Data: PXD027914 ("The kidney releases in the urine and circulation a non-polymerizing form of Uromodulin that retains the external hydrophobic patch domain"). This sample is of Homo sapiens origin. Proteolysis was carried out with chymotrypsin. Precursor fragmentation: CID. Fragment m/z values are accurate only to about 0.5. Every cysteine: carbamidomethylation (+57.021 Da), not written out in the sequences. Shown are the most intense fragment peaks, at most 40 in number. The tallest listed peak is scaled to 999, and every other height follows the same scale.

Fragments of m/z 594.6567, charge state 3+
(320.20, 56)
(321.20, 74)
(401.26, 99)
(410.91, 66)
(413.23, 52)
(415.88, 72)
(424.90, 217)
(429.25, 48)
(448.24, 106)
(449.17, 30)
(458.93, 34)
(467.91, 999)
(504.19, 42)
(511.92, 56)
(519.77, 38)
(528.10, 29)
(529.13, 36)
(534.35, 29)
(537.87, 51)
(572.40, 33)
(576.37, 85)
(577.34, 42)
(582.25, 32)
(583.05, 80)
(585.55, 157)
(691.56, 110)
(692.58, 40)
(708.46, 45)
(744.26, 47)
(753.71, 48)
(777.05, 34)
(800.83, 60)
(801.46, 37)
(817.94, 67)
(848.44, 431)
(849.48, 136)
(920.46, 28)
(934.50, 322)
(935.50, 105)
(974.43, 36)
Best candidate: GKGSAPPGPVPEGSIRIY (prob. 0.90)
Modifications: none
Monoisotopic mass: 1780.9472 Da
Precursor error: +0.6 ppm
Intensity explained: 65%
Bonds covered: 3 of 17
Protein match: Glutathione S-transferase omega-1 (GSTO1, P78417)
Protein positions: 10-27
Observed mass: 1780.948 Da
Residues the ladder does not order: G1-A5, P6-V10, P11-E12, G13-Y18
Fragment annotation: 401.26 b5, 424.90 b10(2+), 467.91 y8(2+), 537.87 b12(2+), 585.55 y11-18(2+), 691.56 y13(2+), 708.46 y6, 848.44 b10, 849.48 b10 13C, 934.50 y8, 935.50 y8 13C